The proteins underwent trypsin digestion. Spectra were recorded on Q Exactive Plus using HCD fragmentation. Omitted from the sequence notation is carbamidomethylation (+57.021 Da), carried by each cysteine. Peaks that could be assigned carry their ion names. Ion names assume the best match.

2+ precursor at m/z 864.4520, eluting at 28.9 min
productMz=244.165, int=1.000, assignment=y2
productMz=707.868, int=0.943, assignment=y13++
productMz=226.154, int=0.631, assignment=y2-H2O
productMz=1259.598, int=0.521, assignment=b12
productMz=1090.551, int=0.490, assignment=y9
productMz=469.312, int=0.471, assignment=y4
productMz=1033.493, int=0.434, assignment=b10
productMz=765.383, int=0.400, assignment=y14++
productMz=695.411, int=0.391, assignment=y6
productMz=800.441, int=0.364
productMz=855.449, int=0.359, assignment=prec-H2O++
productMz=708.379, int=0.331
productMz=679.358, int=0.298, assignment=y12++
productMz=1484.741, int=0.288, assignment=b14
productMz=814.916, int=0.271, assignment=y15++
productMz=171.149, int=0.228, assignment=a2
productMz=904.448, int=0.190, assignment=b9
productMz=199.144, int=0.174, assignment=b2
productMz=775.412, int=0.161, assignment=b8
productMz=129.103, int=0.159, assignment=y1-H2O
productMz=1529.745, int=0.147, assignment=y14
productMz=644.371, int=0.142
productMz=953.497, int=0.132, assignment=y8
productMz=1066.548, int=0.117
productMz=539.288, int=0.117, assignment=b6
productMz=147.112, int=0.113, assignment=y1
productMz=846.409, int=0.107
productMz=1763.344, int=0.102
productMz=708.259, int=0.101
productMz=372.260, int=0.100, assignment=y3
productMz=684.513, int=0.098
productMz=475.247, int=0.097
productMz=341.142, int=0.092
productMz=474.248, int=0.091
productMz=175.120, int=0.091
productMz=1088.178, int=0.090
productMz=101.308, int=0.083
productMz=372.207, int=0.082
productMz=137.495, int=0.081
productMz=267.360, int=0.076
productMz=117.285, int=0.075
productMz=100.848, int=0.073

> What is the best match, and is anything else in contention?
VVDGPAVHEEPEPKPK (99%)

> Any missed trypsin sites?
No, none.

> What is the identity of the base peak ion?
The signal at m/z 244.165 corresponds to y2, namely the last 2 residues (PK), charge 1+.